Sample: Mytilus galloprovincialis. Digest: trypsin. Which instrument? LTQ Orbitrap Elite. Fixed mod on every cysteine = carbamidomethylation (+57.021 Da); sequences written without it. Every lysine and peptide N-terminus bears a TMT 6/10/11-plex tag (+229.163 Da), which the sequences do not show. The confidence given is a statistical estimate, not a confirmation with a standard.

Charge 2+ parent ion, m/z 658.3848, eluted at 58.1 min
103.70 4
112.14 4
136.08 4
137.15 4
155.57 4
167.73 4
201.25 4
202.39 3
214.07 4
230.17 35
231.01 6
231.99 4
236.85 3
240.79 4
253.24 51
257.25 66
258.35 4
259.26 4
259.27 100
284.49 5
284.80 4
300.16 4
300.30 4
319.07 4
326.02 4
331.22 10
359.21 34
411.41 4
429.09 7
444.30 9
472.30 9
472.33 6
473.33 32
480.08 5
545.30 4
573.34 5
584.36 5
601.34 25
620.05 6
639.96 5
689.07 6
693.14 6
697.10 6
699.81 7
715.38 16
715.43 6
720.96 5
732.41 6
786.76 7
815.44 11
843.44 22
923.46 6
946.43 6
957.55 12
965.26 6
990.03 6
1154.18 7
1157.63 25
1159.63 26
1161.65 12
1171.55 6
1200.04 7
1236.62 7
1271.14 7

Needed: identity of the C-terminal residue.
Lysine, symbol K.

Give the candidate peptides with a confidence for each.
EIENQPK
Confidence in the match: 85%
Runners-up: other (prob. 15%)

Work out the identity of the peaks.
cleaved tag 230.17 | a1 331.22 | b1 359.21 | a2 444.30 | b2 472.30 | y2 473.33 | a3 573.34 | y3-17 584.36 | b3 601.34 | b4 715.38 | y4 715.43 | a5 815.44 | b5 843.44 | b6-17 923.46 | y6 957.55

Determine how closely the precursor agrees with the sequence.
Theoretical m/z = 658.3847, thus error = +0.1 ppm.

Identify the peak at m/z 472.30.
The peak at m/z 472.30 comes from b2, that is, the first 2 residues (EI), charge 1+.